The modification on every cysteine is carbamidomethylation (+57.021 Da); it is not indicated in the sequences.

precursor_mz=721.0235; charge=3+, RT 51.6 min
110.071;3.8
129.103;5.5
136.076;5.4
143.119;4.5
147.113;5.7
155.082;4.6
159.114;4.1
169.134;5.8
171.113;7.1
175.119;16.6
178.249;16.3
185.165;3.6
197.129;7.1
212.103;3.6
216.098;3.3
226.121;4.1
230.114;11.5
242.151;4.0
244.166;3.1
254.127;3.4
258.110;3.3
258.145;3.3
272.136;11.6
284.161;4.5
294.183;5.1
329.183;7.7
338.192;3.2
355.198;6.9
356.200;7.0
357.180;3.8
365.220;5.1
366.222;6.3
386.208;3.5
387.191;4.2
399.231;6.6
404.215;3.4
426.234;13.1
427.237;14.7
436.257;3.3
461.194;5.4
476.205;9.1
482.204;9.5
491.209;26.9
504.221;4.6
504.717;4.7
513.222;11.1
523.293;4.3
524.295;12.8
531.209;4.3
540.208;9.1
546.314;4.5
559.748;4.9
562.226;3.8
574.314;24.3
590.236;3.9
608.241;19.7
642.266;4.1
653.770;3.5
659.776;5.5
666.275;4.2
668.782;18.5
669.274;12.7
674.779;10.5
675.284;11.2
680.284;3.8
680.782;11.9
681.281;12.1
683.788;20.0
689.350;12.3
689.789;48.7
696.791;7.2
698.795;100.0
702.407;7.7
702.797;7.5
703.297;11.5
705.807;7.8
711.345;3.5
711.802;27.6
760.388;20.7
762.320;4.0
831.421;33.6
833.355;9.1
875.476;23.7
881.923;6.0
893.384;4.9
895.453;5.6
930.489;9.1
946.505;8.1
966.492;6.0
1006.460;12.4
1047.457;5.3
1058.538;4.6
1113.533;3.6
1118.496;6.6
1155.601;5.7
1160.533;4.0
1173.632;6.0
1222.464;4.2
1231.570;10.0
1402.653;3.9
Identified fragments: imm H at 110.071; y1-H2O at 129.103; a2 at 143.119; y1 at 147.113; b2 at 171.113; y2-H2O at 258.145; y3-H2O at 386.208; y3-NH3 at 387.191; y3 at 404.215; y5 at 574.314; y6 at 689.350; y7 at 760.388; y8 at 831.421; y19²⁺ at 881.923; y9 at 930.489; b11 at 1006.460; y11 at 1058.538; y12 at 1155.601; b13 at 1160.533; b14 at 1231.570
Proposed peptide: IGIDPGHGGSDPGAVAADGLQEK
Conf.: 99%
Runners-up: nothing close
Calculated mass: 2160.0447 Da
Error: +1.8 ppm
Matched intensity: 19%
Backbone bonds with an ion: 12 of 22
Neutral mass: 2160.049 Da
Residues whose order the peaks leave open: I1-G2, I3-D4, P5-D11, G19-L20, Q21-E22
Likely co-fragmented peptide: SGAIM[Oxidation]ASADNFTIK, charge 2, m/z 721.36; its peaks: b3 at 216.098; b4 at 329.183; y8 at 895.453; y9 at 966.492

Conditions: Material from Moorella thermoacetica ATCC 39073 was analysed. Conditions of this sample: strain: ATCC 39073. Protein digestion was performed with trypsin. Setup: Orbitrap Fusion Lumos, HCD.